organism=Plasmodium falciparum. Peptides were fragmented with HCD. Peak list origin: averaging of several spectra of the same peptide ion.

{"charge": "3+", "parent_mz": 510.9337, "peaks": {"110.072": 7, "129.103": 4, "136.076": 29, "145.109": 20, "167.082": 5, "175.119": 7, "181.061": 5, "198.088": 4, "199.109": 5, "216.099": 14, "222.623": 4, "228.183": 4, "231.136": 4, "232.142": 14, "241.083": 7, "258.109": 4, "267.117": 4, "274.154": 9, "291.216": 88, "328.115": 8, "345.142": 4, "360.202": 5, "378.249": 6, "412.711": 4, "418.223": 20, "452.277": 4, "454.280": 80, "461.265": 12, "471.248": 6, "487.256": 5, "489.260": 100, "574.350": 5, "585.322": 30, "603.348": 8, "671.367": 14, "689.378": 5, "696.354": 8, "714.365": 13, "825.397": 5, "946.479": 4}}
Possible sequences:
1. [iTRAQ4plex]-SWAISQEMYK[iTRAQ4plex] (0.99)
Mods: an iTRAQ 4-plex tag on the N-terminus and an iTRAQ 4-plex tag on K10
Intensity explained: 82%
Bond coverage: 8 of 9
Stretches of unproven order: I4-S5
Peaks accounted for:
ion	m/z
Y immonium	136.076
whole tag	145.109
int SQ-H2O	198.088
int SQ	216.099
b1	232.142
int QE	258.109
y1	291.216
int SQE	345.142
y5-H2O(2+)	412.711
b2	418.223
y2	454.280
a3	461.265
b3-H2O	471.248
b3	489.260
y3	585.322
b5-H2O	671.367
b5	689.378
y4-H2O	696.354
y4	714.365
y5-NH3	825.397
b7	946.479